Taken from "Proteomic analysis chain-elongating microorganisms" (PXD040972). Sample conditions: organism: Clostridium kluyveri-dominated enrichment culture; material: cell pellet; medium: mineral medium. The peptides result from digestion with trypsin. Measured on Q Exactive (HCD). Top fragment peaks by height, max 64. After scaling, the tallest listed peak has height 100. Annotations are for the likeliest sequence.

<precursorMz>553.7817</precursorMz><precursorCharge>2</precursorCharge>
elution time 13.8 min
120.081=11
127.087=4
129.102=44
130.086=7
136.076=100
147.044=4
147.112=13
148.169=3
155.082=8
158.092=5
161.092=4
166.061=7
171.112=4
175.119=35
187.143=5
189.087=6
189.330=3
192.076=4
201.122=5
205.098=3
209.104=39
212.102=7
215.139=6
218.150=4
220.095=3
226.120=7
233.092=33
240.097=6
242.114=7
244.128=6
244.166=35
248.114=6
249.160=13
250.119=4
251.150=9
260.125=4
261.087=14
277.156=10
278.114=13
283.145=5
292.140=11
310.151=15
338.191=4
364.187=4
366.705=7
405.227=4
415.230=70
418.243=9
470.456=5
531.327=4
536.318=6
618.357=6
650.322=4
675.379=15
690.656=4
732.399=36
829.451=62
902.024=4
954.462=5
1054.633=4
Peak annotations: [(175.12, "y1"), (418.24, "y3"), (531.33, "y4"), (618.36, "y5"), (675.38, "y6"), (338.19, "y6++"), (732.40, "y7"), (366.71, "y7++"), (829.45, "y8"), (415.23, "y8++"), (278.11, "b2"), (158.09, "y1-NH3"), (261.09, "b2-NH3"), (250.12, "a2"), (127.09, "int(PG-CO)"), (155.08, "int(PG)"), (201.12, "int(SI)"), (212.10, "int(NP)"), (244.13, "int(KD)"), (136.08, "immonium Y")]
Ranked matches:
#1 YNPGGSIKDR	99%
PTMs: none
Monoisotopic mass: 1105.5516 Da
Bond coverage: 7 of 9
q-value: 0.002
Observed mass: 1105.549 Da